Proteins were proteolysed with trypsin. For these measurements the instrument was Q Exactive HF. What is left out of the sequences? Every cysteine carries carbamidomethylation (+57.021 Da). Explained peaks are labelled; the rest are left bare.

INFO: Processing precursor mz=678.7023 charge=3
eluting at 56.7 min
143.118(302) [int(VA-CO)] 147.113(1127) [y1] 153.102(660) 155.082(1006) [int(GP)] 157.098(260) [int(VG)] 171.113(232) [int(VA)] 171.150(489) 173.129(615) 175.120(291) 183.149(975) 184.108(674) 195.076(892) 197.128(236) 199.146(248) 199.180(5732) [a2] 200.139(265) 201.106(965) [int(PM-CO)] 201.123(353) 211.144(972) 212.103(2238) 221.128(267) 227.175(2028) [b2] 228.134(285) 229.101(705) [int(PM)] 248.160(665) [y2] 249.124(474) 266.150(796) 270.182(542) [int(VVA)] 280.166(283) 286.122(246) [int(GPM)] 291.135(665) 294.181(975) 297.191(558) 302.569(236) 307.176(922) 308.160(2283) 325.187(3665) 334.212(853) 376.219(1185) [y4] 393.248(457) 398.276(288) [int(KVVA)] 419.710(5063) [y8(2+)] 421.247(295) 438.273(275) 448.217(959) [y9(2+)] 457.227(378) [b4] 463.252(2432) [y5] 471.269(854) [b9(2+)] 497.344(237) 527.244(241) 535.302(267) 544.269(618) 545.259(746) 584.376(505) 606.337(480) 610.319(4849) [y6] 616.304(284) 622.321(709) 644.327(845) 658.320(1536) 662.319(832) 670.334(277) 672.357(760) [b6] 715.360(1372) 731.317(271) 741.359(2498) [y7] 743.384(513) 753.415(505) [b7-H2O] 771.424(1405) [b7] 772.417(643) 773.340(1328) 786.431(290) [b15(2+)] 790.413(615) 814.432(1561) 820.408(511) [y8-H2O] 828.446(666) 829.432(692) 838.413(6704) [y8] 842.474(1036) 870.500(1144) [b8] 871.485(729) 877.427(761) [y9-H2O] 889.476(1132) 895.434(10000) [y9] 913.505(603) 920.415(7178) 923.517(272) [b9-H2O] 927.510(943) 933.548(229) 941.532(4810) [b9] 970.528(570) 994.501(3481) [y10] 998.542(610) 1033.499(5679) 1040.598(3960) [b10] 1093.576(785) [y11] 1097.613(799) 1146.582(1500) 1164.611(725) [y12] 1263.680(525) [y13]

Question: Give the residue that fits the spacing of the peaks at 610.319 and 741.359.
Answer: The step is 131.040; methionine (M) has residue mass 131.040 and matches it.

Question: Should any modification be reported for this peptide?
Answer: No modification to report.

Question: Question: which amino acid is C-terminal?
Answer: Lysine, written K.

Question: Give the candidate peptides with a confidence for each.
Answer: {"LIDDSKVVAVVGPMFSGATK": 0.99}

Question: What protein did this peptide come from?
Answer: Branched-chain amino acid ABC transporter (FRAAL0725, Q0RSR2), residues 83 to 102.

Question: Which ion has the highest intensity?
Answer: The ion y9 accounts for m/z 895.434: the last 9 residues (GPMFSGATK), charge 1+.

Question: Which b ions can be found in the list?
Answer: b2, b4, b6, b7, b8, b9, b10 and b15.